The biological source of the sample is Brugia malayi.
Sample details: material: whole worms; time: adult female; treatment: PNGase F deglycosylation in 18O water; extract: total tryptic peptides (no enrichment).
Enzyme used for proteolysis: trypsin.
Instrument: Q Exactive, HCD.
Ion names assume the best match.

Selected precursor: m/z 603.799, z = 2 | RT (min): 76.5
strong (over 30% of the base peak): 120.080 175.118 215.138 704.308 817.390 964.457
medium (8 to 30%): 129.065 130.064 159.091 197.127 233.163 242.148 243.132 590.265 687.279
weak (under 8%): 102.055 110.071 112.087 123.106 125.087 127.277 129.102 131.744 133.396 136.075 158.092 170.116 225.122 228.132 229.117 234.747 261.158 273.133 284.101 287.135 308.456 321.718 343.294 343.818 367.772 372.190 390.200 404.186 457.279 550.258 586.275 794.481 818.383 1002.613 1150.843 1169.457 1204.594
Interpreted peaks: 175.118: y1; 404.186: y3; 590.265: y4; 704.308: y5; 817.390: y6; 964.457: y7; 243.132: b2; 390.200: b3; 158.092: y1-NH3; 687.279: y5-NH3; 225.122: b2-H2O; 372.190: b3-H2O; 102.055: a1; 215.138: a2; 228.132: internal IN; 233.163: internal IF-CO; 261.158: internal IF; 112.087: imm R-NH3; 120.080: imm F; 159.091: imm W
Proposed peptides:
* EIFINWNDR - 0.99
Mods: none
Molecular formula: C55H79N15O16
Intensity explained: 76%
Bond coverage: 6 of 8
Protein: Gelsolin-like domain-containing protein (Bma-gsnl-1, A0A4E9EWZ6)
Position in protein: 439-447
Neutral mass: 1205.583 Da
Order taken from the database: E1-I2, N7-D8